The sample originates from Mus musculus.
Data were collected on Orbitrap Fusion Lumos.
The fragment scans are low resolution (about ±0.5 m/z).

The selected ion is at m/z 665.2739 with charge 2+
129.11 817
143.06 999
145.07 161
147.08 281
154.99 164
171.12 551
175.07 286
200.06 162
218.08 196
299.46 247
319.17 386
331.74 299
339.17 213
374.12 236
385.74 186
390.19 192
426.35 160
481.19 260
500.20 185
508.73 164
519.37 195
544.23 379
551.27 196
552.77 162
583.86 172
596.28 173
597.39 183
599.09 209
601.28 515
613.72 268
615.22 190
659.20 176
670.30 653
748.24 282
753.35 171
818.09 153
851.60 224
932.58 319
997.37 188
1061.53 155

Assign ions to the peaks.
ion	m/z
y1 +K	147.08
y2 +A	218.08
y3 +T	319.17
y5 +PQ	544.23
b2 +AV	171.12
y1-H2O	129.11
y2-H2O	200.06
y7-H3PO4	670.30
y10-H3PO4	1061.53
b6-H2O	601.28
a2	143.06

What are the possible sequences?
AVEDM[Oxidation]GS[Phospho]PQTAK
Confidence: confident, 99%
Other possibilities: none close

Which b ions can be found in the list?
b2.

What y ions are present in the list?
y1, y2, y3 and y5.